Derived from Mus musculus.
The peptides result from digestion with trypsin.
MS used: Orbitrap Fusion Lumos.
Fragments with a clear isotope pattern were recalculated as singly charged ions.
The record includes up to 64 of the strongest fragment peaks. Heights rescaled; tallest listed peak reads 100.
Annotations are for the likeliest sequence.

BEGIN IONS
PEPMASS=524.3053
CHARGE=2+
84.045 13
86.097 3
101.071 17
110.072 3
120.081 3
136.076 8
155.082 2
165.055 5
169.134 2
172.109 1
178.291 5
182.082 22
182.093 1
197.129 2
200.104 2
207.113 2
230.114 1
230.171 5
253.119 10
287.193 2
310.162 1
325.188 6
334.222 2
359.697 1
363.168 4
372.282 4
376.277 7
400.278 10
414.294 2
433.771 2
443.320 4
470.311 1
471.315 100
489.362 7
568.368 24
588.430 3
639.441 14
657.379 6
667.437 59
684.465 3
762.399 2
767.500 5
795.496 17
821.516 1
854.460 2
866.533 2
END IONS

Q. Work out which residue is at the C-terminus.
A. It is tyrosine (Y).

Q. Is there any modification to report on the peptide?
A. Yes. On the peptide: a TMT 6/10/11-plex tag on the N-terminus.

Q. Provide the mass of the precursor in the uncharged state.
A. The expression (m/z − 1.00728) × 2 evaluates to 1046.596 Da.

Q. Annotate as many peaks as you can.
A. 84.045 [immonium Q-NH3]; 86.097 [immonium L/I]; 101.071 [immonium Q]; 136.076 [immonium Y]; 169.134 [internal-PV-CO]; 172.109 [internal-QA-CO]; 182.082 [y1]; 197.129 [internal-PV]; 200.104 [internal-QA]; 230.171 [whole tag]; 253.119 [y2]; 287.193 [b1]; 325.188 [internal-PVQ]; 363.168 [y3-H2O]; 372.282 [a2]; 400.278 [b2]; 443.320 [a3]; 471.315 [b3]; 568.368 [b4]; 639.441 [a5]; 667.437 [b5]; 767.500 [a6]; 795.496 [b6]; 866.533 [b7]

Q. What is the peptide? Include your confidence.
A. {"[TMT6plex]-GLAPVQAY": "99%"}

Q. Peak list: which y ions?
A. y1 and y2.

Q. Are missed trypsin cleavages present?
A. Missed cleavages: none.